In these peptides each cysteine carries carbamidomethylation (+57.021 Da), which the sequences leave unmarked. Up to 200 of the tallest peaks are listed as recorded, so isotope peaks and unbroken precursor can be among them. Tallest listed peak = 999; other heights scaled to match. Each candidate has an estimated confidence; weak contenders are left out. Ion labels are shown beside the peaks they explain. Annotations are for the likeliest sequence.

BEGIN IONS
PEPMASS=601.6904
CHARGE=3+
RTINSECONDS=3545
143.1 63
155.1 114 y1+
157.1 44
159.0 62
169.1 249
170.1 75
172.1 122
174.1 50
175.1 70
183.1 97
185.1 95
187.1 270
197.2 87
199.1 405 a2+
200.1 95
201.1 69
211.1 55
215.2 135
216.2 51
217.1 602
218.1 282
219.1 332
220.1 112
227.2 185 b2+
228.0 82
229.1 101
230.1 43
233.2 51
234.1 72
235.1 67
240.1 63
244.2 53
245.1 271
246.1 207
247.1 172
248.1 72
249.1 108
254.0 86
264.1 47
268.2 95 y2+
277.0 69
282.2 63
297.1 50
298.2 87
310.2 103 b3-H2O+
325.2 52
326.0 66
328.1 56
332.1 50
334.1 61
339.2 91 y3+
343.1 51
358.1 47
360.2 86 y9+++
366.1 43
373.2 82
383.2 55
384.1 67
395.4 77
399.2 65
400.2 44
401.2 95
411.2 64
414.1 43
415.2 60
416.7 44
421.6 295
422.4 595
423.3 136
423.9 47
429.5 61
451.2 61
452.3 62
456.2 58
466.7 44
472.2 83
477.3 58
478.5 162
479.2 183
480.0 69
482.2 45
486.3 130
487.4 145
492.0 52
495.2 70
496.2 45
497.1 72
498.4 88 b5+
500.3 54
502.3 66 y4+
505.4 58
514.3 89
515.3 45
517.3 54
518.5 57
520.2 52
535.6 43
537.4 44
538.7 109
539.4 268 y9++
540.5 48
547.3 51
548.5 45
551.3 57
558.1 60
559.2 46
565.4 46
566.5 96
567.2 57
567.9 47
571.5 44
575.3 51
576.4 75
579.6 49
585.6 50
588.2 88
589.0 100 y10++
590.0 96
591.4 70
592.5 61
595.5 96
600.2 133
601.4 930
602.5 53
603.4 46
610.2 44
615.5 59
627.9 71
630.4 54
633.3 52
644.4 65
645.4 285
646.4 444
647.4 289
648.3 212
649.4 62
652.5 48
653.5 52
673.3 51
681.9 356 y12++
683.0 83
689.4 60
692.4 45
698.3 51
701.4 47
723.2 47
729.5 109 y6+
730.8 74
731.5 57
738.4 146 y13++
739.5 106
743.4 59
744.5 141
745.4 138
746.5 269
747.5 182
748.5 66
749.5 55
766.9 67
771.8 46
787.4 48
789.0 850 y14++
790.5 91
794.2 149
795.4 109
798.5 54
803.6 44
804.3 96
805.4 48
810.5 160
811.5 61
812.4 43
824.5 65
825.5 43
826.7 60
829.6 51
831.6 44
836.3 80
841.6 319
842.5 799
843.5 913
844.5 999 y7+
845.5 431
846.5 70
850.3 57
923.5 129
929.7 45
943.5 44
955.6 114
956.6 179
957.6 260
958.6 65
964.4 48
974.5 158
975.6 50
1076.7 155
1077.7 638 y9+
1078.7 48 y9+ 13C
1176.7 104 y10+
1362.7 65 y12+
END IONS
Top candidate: ILTLGEVPK(+8.01)DQVYALK(+8.01) (confidence 99%)
Calculated monoisotopic mass: 1802.0524 Da
Mass error: -1.7 ppm
Bonds covered: 12 of 15
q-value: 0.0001
Species: Homo sapiens
Stretches of unproven order: P8-K9, Q11-V12

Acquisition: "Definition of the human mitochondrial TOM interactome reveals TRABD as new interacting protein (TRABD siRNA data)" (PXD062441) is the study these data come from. The origin of the sample is Homo sapiens. Recorded for this sample: strain: HEK293 Flp-In T-REx; material: whole cell lysate; medium: SILAC DMEM high glucose with 10% dialyzed FBS; time: 72 h after siRNA transfection; silac mix: TRABD siRNA versus non-targeting siRNA. Protease for the digest: trypsin. Spectra were recorded on Orbitrap Ascend using HCD fragmentation. Fragment m/z values are accurate only to about 0.5.